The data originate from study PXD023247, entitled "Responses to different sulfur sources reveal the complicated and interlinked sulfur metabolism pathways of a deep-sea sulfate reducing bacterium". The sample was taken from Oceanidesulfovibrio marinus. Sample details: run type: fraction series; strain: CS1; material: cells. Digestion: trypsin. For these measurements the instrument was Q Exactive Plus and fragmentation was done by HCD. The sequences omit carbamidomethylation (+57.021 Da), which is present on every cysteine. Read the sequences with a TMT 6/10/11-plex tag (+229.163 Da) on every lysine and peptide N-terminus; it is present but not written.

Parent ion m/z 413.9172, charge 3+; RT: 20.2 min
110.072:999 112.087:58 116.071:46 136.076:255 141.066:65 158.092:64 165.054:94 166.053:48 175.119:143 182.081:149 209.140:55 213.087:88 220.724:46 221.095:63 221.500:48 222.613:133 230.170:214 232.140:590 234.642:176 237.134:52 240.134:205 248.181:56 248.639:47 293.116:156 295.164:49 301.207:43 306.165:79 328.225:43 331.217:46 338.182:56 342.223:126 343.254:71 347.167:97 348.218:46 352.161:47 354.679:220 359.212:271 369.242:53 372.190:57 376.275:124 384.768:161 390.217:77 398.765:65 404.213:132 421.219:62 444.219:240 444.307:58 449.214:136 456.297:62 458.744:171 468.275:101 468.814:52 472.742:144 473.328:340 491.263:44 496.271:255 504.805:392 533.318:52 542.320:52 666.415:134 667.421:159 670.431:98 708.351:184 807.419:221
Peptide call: RPLSIPN(+0.98)GR
Certainty: firm, 98%
Modifications: deamidation on N7
Formula: C51[13C]4H95N16[15N]O15
Theoretical neutral mass: 1238.7298 Da
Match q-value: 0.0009
Order not shown by the fragments: R1-S4
What each peak is: y1 at 175.119, y2 at 232.140, y3 at 347.167, y4 at 444.219, y4(2+) at 222.613, b4(2+) at 342.223, b5(2+) at 398.765, b7(2+) at 504.805, b8(2+) at 533.318, y1-17 at 158.092, b4-17 at 666.415, imm(R-17) at 112.087, whole tag at 230.170